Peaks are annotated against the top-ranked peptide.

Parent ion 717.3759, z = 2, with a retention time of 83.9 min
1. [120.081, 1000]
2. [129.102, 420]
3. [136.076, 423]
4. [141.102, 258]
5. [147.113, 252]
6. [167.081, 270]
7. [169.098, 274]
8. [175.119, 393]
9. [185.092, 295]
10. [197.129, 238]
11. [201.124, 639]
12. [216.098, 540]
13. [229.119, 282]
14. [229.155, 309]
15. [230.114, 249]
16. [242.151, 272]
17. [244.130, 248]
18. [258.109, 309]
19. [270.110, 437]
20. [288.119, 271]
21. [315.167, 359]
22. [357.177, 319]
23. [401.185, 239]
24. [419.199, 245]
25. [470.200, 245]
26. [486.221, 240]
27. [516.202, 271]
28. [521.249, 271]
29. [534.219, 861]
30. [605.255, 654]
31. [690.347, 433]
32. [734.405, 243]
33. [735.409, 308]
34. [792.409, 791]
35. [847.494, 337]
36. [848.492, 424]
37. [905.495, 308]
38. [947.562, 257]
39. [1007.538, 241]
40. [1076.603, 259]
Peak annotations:
y1 +K	147.11
y7	792.41
y8 +L	905.50
b3 +ASE	288.12
y1-H2O	129.10
b3-H2O	270.11
immonium F	120.08
Candidate: ASELQLPFQAAMK
Reliability: 90%
Lower-ranked matches: none
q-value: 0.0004; Precursor neutral mass: 1432.737 Da; Order taken from the database: A1-E3, L4-Q5, P7-M12

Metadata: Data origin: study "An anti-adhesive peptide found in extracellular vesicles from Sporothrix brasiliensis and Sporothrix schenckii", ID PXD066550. Sample source (organism): Sporothrix sp. Protease used: trypsin. Instrument: Orbitrap Exploris 480 (fragmentation by HCD).